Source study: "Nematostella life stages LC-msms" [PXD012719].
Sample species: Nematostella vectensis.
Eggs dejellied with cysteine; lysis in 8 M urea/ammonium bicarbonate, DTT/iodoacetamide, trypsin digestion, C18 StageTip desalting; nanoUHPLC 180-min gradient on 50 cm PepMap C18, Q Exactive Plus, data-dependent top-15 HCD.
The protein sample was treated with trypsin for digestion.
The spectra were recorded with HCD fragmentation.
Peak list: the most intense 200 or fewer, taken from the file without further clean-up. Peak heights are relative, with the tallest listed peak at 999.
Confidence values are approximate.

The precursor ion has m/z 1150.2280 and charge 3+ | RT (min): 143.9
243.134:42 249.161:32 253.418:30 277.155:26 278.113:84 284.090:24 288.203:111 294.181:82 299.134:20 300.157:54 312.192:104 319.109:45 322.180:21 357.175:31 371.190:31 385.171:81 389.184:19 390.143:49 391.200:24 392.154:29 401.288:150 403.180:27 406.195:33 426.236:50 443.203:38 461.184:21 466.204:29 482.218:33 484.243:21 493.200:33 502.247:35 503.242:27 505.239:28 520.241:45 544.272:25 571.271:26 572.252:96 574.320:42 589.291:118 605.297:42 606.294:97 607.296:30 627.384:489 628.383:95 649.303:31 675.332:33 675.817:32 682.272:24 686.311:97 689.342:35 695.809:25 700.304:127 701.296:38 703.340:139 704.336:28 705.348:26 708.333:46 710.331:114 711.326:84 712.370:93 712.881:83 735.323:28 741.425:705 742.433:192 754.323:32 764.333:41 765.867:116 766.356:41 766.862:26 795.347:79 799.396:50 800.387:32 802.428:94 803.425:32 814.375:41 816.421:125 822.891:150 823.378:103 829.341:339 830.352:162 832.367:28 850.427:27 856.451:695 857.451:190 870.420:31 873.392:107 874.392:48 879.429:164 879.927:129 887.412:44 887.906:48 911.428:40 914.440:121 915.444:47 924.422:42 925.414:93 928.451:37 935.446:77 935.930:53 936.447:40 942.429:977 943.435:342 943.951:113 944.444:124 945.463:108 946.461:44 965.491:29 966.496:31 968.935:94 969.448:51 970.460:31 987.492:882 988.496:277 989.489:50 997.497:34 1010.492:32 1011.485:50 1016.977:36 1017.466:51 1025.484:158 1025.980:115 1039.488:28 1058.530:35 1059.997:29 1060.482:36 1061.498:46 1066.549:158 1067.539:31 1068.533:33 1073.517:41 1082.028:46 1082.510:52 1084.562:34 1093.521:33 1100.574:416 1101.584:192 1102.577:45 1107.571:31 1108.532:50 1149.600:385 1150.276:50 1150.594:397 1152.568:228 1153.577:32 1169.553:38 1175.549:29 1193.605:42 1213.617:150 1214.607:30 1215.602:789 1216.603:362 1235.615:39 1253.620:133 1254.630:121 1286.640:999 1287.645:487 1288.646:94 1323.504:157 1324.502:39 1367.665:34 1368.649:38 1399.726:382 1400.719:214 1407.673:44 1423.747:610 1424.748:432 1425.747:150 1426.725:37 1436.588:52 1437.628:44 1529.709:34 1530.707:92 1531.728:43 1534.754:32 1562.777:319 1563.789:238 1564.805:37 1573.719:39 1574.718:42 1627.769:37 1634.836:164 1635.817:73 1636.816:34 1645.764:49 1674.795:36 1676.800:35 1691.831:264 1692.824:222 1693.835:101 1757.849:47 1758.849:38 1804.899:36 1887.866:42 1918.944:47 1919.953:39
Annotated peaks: 288.203 is y2 | 401.288 is y3 | 627.384 is y5 | 741.425 is y6 | 856.451 is y7 | 987.492 is y8 | 1100.574 is y9 | 1215.602 is y10 | 1286.640 is y11 | 1399.726 is y12 | 1562.777 is y13 | 1691.831 is y14 | 1804.899 is y15 | 1918.944 is y16 | 443.203 is b4 | 572.252 is b5 | 700.304 is b6 | 829.341 is b7 | 942.429 is b8 | 1039.488 is b9 | 520.241 is b9 2+ | 1152.568 is b10 | 1253.620 is b11 | 1367.665 is b12 | 1530.707 is b13 | 765.867 is b13 2+ | 822.891 is b14 2+ | 1757.849 is b15 | 879.429 is b15 2+ | 943.951 is b16 2+ | 1025.484 is b17 2+ | 1082.028 is b18 2+ | 1674.795 is y14-NH3 | 924.422 is b8-H2O | 925.414 is b8-NH3 | 1235.615 is b11-H2O | 675.332 is b12-H2O 2+ | 675.817 is b12-NH3 2+ | 814.375 is b14-NH3 2+ | 870.420 is b15-H2O 2+ | 935.446 is b16-NH3 2+ | 1016.977 is b17-NH3 2+ | 1073.517 is b18-NH3 2+ | 1108.532 is b19-H2O 2+ | 914.440 is a8 | 1011.485 is a9 | 243.134 is int. EL | 249.161 is int. YL-CO | 277.155 is int. YL | 278.113 is int. NY | 294.181 is int. PLT-H2O | 300.157 is int. LAD | 312.192 is int. PLT | 357.175 is int. NIE | 371.190 is int. QEL | 391.200 is int. YNI | 392.154 is int. NYN | 406.195 is int. IEY | 426.236 is int. PLTN | 466.204 is int. HAEQ | 505.239 is int. NYNI | 703.340 is int. PLTNYN | 628.383 is y5 isotope | 742.433 is y6 isotope | 830.352 is b7 isotope | 857.451 is y7 isotope | 879.927 is b15 2+ isotope | 915.444 is a8 isotope | 943.435 is b8 isotope | 944.444 is b8 2nd isotope | 988.496 is y8 isotope | 1025.980 is b17 2+ isotope | 1101.584 is y9 isotope | 1153.577 is b10 isotope | 1216.603 is y10 isotope | 1254.630 is b11 isotope | 1287.645 is y11 isotope | 1288.646 is y11 2nd isotope | 1400.719 is y12 isotope | 1563.789 is y13 isotope | 1564.805 is y13 2nd isotope | 1692.824 is y14 isotope | 1693.835 is y14 2nd isotope | 1758.849 is b15 isotope | 1919.953 is y16 isotope
Sequence: FSHAEQELPLTNYNIEYLADLMDNPELIR (0.99)
PTMs: none
Formula: C154H234N38O50S
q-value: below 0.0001
Source protein: 116 kDa U5 small nuclear ribonucleoprotein component (NEMVEDRAFT_v1g189775, A7SGZ8)
Organism: Nematostella vectensis
Residues whose order the peaks leave open: F1-A4, P25-E26, I28-R29